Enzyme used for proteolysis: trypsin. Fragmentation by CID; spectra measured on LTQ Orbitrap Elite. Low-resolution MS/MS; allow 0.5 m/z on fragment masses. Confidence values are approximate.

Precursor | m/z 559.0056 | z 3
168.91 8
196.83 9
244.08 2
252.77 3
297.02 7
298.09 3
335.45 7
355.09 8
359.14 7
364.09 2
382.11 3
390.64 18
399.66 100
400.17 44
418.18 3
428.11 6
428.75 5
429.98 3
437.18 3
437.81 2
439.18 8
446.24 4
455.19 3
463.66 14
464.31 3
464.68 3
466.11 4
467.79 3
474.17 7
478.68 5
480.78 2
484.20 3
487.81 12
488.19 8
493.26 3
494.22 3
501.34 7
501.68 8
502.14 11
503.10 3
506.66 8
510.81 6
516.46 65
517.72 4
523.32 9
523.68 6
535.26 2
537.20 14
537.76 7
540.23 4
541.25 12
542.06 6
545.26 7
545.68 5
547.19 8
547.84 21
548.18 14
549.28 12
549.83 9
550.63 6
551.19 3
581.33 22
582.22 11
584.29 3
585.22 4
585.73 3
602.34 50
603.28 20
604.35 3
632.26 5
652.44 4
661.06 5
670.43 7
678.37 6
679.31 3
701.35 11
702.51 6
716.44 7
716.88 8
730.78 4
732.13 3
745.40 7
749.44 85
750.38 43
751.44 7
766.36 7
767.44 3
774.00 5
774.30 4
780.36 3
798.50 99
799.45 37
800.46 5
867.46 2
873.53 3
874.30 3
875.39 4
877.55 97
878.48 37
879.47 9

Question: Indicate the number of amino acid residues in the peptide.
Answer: 15 amino acid residues.

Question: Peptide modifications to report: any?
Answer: No, nothing to report.

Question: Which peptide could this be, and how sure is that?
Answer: VVRPEPAKPVTTRPK - confident

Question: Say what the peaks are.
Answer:
- 244.08: y2
- 399.66: y7(2+)
- 400.17: y3
- 439.18: b8(2+)
- 463.66: y8(2+)
- 487.81: b9(2+)
- 501.34: y4
- 537.20: b10(2+)
- 547.84: y10(2+)
- 581.33: b5
- 582.22: b5 13C
- 602.34: y5
- 603.28: y5 13C
- 678.37: b6
- 679.31: b6 13C
- 701.35: y6
- 702.51: y6 13C
- 716.88: b13(2+)
- 749.44: b7
- 750.38: b7 13C
- 798.50: y7
- 799.45: y7 13C
- 877.55: b8
- 878.48: b8 13C